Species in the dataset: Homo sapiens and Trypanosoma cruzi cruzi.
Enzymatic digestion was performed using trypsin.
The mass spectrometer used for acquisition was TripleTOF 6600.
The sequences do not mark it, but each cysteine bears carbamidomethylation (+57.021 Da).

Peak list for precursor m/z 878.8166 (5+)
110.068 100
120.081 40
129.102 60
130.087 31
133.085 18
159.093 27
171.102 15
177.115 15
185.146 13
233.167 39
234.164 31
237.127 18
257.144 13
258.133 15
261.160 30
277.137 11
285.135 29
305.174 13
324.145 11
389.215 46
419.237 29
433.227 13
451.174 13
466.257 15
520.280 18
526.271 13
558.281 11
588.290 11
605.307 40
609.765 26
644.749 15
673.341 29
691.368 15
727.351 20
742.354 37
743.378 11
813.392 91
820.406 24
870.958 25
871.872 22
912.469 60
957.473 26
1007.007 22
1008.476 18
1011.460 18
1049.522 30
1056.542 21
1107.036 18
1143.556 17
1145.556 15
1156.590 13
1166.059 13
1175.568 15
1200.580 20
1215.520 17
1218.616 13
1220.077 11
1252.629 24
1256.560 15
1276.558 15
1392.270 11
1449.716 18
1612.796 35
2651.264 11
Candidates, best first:
  LFQFHFHWGSTNEHGSEHTVDGVKYSAELHVAHWNSAK - 90%
Mods: none | Theoretical neutral mass: 4389.0529 Da | Mass error: -1.4 ppm | Matched intensity: 50% | Bonds covered: 15 of 37 | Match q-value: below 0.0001 | Protein: Carbonic anhydrase 1 (CA1, P00915) | Position in protein: 91-128 | Protein's organism: Homo sapiens | Order not fixed by the main ion series: L1-F2, F4-H5, S10-V23, S26-L29, W34-K38
Peak annotations:
110.068 100 = unknown
120.081 40 = imm. F
129.102 60 = y(1)-H2O
130.087 31 = y(1)-NH3
133.085 18 = unknown
159.093 27 = imm. W
171.102 15 = unknown
177.115 15 = unknown
185.146 13 = unknown
233.167 39 = a(2)
234.164 31 = unknown
237.127 18 = unknown
257.144 13 = unknown
258.133 15 = unknown
261.160 30 = b(2)
277.137 11 = unknown
285.135 29 = internal FH
305.174 13 = unknown
324.145 11 = internal HW
389.215 46 = b(3)
419.237 29 = unknown
433.227 13 = unknown
451.174 13 = unknown
466.257 15 = unknown
520.280 18 = unknown
526.271 13 = unknown
558.281 11 = unknown
588.290 11 = unknown
605.307 40 = y(5)
609.765 26 = unknown
644.749 15 = unknown
673.341 29 = b(5)
691.368 15 = unknown
727.351 20 = unknown
742.354 37 = y(6)
743.378 11 = unknown
813.392 91 = y(7)
820.406 24 = b(6)
870.958 25 = y(15)++
871.872 22 = unknown
912.469 60 = y(8)
957.473 26 = b(7)
1007.007 22 = unknown
1008.476 18 = unknown
1011.460 18 = unknown
1049.522 30 = y(9)
1056.542 21 = unknown
1107.036 18 = unknown
1143.556 17 = b(8)
1145.556 15 = unknown
1156.590 13 = unknown
1166.059 13 = unknown
1175.568 15 = unknown
1200.580 20 = b(9)
1215.520 17 = unknown
1218.616 13 = unknown
1220.077 11 = unknown
1252.629 24 = unknown
1256.560 15 = unknown
1276.558 15 = unknown
1392.270 11 = unknown
1449.716 18 = y(13)
1612.796 35 = y(14)
2651.264 11 = unknown